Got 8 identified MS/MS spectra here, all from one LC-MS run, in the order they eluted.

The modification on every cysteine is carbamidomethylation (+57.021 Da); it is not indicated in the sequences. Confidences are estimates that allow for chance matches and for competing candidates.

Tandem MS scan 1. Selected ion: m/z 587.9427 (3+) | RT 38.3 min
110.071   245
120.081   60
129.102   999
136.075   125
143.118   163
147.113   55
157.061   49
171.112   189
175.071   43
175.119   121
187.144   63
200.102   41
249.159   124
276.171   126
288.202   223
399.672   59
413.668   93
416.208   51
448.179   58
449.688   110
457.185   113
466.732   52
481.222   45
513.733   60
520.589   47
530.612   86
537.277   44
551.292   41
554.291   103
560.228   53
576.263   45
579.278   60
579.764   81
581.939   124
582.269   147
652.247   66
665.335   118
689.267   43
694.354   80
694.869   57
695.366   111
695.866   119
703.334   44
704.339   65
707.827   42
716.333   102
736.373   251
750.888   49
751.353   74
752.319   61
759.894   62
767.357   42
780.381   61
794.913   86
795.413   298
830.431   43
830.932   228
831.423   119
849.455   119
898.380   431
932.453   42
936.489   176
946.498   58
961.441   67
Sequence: SDKNDEHSLANNYVR - 0.99
Assigned peaks: 175.12 is y1 | 551.29 is y4 | 665.34 is y5 | 736.37 is y6 | 849.46 is y7 | 936.49 is y8 | 537.28 is y9²⁺ | 716.33 is y12²⁺ | 780.38 is y13²⁺ | 520.59 is y13³⁺ | 560.23 is b5 | 689.27 is b6 | 413.67 is b7²⁺ | 457.19 is b8²⁺ | 448.18 is b8-H2O²⁺ | 175.07 is a2 | 581.94 is precursor-H2O³⁺ | 582.27 is precursor-NH3³⁺ | 110.07 is immonium H | 136.08 is immonium Y

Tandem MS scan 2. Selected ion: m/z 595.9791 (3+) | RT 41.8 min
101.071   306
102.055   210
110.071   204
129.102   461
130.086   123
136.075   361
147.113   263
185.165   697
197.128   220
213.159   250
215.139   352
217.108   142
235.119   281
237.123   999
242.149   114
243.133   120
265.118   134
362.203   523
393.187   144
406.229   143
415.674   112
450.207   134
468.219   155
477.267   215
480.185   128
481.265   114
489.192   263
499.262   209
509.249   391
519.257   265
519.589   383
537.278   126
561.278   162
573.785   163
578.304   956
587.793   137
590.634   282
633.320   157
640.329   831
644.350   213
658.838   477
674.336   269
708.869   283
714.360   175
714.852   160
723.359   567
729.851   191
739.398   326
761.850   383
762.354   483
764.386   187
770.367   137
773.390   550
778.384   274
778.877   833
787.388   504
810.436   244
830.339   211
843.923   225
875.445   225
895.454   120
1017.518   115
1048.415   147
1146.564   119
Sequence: VLQEGIETNKHNFTR - 0.99
Assigned peaks: 537.28 is y4 | 674.34 is y5 | 1017.52 is y8 | 1146.56 is y9 | 573.79 is y9²⁺ | 658.84 is y11²⁺ | 723.36 is y12²⁺ | 787.39 is y13²⁺ | 843.92 is y14²⁺ | 213.16 is b2 | 714.36 is y12-H2O²⁺ | 714.85 is y12-NH3²⁺ | 778.38 is y13-H2O²⁺ | 778.88 is y13-NH3²⁺ | 185.17 is a2 | 101.07 is immonium Q | 102.06 is immonium E | 110.07 is immonium H
Likely co-fragmented peptide: TYGGHGEQM(+15.99)AVYASTAK (3+, m/z 596.27): 147.11 is y1 | 265.12 is b2 | 406.23 is y4 | 477.27 is y5 | 640.33 is y6 | 739.40 is y7 | 810.44 is y8 | 830.34 is b8 | 1048.42 is b10

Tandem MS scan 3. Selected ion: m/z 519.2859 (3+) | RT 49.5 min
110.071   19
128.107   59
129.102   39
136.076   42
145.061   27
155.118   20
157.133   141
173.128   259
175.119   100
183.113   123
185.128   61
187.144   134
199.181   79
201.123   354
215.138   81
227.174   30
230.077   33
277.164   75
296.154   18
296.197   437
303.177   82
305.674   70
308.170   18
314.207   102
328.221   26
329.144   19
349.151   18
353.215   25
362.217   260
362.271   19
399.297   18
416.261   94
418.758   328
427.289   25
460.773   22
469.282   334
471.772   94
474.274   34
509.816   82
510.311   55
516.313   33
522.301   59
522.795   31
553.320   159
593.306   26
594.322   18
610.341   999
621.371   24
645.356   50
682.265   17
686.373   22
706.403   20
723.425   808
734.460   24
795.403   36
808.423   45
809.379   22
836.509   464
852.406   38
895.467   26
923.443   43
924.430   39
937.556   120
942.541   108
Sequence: ALDNVTPQVEVKSR - 0.90
Assigned peaks: 175.12 is y1 | 942.54 is y8 | 471.77 is y8²⁺ | 522.30 is y9²⁺ | 686.37 is y12²⁺ | 185.13 is b2 | 157.13 is a2
Likely co-fragmented peptide: VTILGHLQR (2+, m/z 518.81): 201.12 is b2 | 303.18 is y2 | 314.21 is b3 | 416.26 is y3 | 427.29 is b4 | 553.32 is y4 | 610.34 is y5 | 621.37 is b6 | 723.43 is y6 | 734.46 is b7 | 836.51 is y7 | 937.56 is y8

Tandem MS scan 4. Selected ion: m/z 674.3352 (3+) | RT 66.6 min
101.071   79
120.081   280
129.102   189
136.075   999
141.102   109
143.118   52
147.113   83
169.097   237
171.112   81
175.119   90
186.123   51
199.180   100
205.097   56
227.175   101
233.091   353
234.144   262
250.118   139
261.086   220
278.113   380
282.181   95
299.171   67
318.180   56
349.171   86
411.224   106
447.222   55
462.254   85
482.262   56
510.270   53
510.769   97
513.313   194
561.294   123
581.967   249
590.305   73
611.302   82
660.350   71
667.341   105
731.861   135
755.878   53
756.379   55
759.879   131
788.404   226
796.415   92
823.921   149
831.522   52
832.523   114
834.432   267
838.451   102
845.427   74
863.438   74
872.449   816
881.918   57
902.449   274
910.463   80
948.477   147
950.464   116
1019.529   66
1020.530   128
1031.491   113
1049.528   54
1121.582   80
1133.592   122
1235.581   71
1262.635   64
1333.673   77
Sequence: YNPALEAEGKNPFQLDSK - 0.99
Assigned peaks: 147.11 is y1 | 234.14 is y2 | 349.17 is y3 | 462.25 is y4 | 834.43 is y7 | 948.48 is y8 | 1133.59 is y10 | 1262.64 is y11 | 1333.67 is y12 | 667.34 is y12²⁺ | 731.86 is y13²⁺ | 788.40 is y14²⁺ | 823.92 is y15²⁺ | 872.45 is y16²⁺ | 581.97 is y16³⁺ | 278.11 is b2 | 129.10 is y1-H2O | 863.44 is y16-H2O²⁺ | 261.09 is b2-NH3 | 250.12 is a2 | 141.10 is internal PA-CO | 169.10 is internal PA | 186.12 is internal GK | 282.18 is internal PAL | 411.22 is internal PALE | 482.26 is internal PALEA | 611.30 is internal PALEAE | 101.07 is immonium Q | 120.08 is immonium F | 136.08 is immonium Y
Likely co-fragmented peptide: IGFEGGQM(+15.99)PIQR (2+, m/z 674.84): 171.11 is b2 | 175.12 is y1 | 318.18 is b3 | 447.22 is b4 | 513.31 is y4 | 660.35 is y5 | 845.43 is y7 | 902.45 is y8 | 1031.49 is y9 | 1235.58 is y11

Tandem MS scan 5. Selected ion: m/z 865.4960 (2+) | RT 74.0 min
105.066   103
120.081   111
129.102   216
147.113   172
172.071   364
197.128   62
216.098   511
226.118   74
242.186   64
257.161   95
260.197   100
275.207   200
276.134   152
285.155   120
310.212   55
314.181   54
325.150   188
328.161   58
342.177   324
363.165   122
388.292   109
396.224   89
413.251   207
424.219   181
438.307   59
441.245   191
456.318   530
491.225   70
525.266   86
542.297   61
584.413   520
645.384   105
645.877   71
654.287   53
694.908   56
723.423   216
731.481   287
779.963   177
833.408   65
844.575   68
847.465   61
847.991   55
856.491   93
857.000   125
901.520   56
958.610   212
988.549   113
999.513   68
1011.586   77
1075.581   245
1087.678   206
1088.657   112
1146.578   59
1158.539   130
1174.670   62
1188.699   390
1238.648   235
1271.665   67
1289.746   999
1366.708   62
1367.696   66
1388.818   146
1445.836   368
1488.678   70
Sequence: GNIGVTTENIFPVIKK - 0.99
Assigned peaks: 147.11 is y1 | 275.21 is y2 | 388.29 is y3 | 584.41 is y5 | 731.48 is y6 | 958.61 is y8 | 1188.70 is y10 | 1289.75 is y11 | 1388.82 is y12 | 694.91 is y12²⁺ | 1445.84 is y13 | 723.42 is y13²⁺ | 779.96 is y14²⁺ | 172.07 is b2 | 285.16 is b3 | 342.18 is b4 | 441.25 is b5 | 542.30 is b6 | 999.51 is b10 | 1146.58 is b11 | 129.10 is y1-H2O | 325.15 is b4-NH3 | 424.22 is b5-NH3 | 525.27 is b6-NH3 | 257.16 is a3 | 314.18 is a4 | 413.25 is a5 | 856.49 is precursor-H2O²⁺ | 197.13 is internal PV | 242.19 is internal IK | 310.21 is internal PVI | 438.31 is internal PVIK | 120.08 is immonium F | 857.00 is precursor-H2O²⁺ iso1

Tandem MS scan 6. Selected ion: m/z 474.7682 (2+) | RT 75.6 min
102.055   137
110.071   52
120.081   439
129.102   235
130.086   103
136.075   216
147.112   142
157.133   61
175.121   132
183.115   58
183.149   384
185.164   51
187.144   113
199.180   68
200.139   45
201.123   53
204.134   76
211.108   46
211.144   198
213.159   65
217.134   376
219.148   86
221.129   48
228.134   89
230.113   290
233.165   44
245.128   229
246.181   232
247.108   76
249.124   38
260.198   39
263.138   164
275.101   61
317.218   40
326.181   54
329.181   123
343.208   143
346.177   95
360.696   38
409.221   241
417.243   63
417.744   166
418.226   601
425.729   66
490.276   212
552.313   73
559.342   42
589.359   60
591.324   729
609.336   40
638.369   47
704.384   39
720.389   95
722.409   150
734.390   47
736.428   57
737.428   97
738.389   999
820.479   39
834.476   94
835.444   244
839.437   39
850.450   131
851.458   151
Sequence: LPFTFPAR - 0.99
Assigned peaks: 175.12 is y1 | 343.21 is y3 | 490.28 is y4 | 591.32 is y5 | 738.39 is y6 | 835.44 is y7 | 418.23 is y7²⁺ | 211.14 is b2 | 326.18 is y3-NH3 | 360.70 is y6-H2O²⁺ | 409.22 is y7-H2O²⁺ | 183.15 is a2 | 217.13 is internal PF-CO | 221.13 is internal FT-CO | 245.13 is internal PF | 249.12 is internal FT | 346.18 is internal PFT | 120.08 is immonium F

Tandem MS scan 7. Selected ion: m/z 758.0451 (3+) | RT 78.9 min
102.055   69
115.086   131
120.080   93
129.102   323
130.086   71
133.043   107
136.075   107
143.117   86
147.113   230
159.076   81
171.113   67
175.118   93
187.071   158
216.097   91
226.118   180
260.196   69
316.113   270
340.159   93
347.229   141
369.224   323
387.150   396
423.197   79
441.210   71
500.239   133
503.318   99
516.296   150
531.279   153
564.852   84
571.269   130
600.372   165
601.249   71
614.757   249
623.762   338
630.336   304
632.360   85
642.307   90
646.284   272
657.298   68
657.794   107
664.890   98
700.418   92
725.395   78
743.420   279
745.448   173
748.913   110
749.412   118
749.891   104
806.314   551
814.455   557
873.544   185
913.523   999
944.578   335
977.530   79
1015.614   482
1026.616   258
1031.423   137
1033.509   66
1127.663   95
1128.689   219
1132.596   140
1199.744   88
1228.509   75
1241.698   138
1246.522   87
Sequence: KCEEVCPQNTIVALNFPPR - 0.99
Assigned peaks: 175.12 is y1 | 369.22 is y3 | 516.30 is y4 | 630.34 is y5 | 743.42 is y6 | 814.46 is y7 | 913.52 is y8 | 1026.62 is y9 | 1127.66 is y10 | 1241.70 is y11 | 646.28 is b5 | 806.31 is b6 | 1031.42 is b8 | 1246.52 is b10 | 623.76 is b10²⁺ | 725.40 is y13-NH3²⁺ | 1228.51 is b10-H2O | 614.76 is b10-H2O²⁺ | 143.12 is internal VA-CO | 171.11 is internal VA | 216.10 is internal NT | 226.12 is internal PQ | 340.16 is internal PQN | 441.21 is internal PQNT | 102.06 is immonium E | 120.08 is immonium F | 133.04 is immonium C(cam)
Likely co-fragmented peptide: DAEALAAKLEGVSLK (2+, m/z 757.92): 147.11 is y1 | 187.07 is b2 | 260.20 is y2 | 316.11 is b3 | 347.23 is y3 | 387.15 is b4 | 503.32 is y5 | 571.27 is b6 | 632.36 is y6 | 642.31 is b7 | 745.45 is y7 | 873.54 is y8 | 944.58 is y9 | 1015.61 is y10 | 1128.69 is y11

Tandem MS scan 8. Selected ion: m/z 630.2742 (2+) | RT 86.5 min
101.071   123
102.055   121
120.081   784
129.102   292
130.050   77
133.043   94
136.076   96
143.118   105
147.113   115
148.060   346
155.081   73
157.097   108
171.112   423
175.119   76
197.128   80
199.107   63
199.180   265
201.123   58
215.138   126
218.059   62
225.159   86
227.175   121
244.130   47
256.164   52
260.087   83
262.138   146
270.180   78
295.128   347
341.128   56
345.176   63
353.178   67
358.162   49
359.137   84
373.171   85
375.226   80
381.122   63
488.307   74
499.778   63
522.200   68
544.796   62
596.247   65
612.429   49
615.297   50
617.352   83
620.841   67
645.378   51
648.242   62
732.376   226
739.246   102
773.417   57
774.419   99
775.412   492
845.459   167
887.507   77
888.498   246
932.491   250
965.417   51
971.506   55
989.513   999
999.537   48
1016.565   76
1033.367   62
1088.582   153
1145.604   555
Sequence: LLPTCYGCFE - 0.90
Assigned peaks: 148.06 is y1 | 295.13 is y2 | 1033.37 is y8 | 227.18 is b2 | 965.42 is b8 | 130.05 is y1-H2O | 199.18 is a2 | 341.13 is internal PTC-H2O | 359.14 is internal PTC | 381.12 is internal CYG | 522.20 is internal PTCY | 102.06 is immonium E | 120.08 is immonium F | 133.04 is immonium C(cam) | 136.08 is immonium Y
Likely co-fragmented peptide: IGVGSLDELIDK (2+, m/z 629.85): 147.11 is y1 | 171.11 is b2 | 262.14 is y2 | 270.18 is b3 | 375.23 is y3 | 488.31 is y4 | 617.35 is y5 | 732.38 is y6 | 845.46 is y7 | 932.49 is y8 | 989.51 is y9 | 1088.58 is y10 | 1145.60 is y11

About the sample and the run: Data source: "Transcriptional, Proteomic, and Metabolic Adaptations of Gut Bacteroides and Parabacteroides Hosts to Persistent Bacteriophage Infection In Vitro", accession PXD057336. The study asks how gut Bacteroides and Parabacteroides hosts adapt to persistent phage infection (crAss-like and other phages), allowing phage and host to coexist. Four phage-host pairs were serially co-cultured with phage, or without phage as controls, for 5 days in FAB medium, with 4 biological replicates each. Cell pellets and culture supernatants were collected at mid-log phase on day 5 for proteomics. Cleavage enzyme: trypsin. Data were collected with HCD fragmentation on Orbitrap Exploris 480.